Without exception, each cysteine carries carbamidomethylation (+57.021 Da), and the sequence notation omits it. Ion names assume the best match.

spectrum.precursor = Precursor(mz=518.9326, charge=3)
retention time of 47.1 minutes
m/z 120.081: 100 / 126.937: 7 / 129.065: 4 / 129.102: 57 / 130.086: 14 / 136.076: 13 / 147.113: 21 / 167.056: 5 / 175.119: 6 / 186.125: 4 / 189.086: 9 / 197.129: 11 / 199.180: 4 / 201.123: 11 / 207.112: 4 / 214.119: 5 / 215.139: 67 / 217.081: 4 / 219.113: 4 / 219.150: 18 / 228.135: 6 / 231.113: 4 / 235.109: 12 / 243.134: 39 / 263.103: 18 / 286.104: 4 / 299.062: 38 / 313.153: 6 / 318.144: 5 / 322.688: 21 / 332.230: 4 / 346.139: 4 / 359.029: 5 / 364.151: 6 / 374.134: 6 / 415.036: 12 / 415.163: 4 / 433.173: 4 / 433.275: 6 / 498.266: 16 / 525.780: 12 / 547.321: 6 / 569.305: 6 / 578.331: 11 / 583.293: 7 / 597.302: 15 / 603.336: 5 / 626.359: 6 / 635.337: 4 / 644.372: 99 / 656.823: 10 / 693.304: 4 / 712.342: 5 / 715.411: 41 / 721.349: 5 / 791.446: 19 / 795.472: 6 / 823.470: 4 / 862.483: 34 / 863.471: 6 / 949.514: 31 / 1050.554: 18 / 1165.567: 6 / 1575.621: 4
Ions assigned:
m/z 147.11: y1
m/z 332.23: y3
m/z 433.28: y4
m/z 547.32: y5
m/z 644.37: y6
m/z 322.69: y6 2+
m/z 715.41: y7
m/z 862.48: y8
m/z 949.51: y9
m/z 1050.55: y10
m/z 525.78: y10 2+
m/z 1165.57: y11
m/z 583.29: y11 2+
m/z 656.82: y12 2+
m/z 721.35: y13 2+
m/z 243.13: b2
m/z 693.30: b6
m/z 129.10: y1-H2O
m/z 130.09: y1-NH3
m/z 626.36: y6-H2O
m/z 712.34: y13-H2O 2+
m/z 215.14: a2
m/z 186.13: int. GK
m/z 189.09: int. TS
m/z 207.11: int. SF-CO
m/z 217.08: int. DT
m/z 219.11: int. FA
m/z 235.11: int. SF
m/z 263.10: int. FD
m/z 346.14: int. FDT-H2O
m/z 364.15: int. FDT
m/z 498.27: int. PNTGK
m/z 120.08: imm. F
Interpretation: LEFDTSFAPNTGKK
How sure: almost certain, 99%
Runners-up: none
PTMs: none; Elemental formula: C70H107N17O23; Monoisotopic mass: 1553.7726 Da; Precursor error: +2.2 ppm; Matched intensity: 73%; Protein's organism: Stylophora pistillata; Observed mass: 1553.776 Da

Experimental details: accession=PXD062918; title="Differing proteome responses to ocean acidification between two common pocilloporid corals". The sample material stems from Stylophora pistillata. Conditions of this sample: material: whole body tissue; treatment: seawater pCO2 ~940 ppm; time: 62 days; medium: seawater at 28 C; method: Q Exactive HF, label-free. Protein digestion was performed with trypsin. Which fragmentation method? HCD.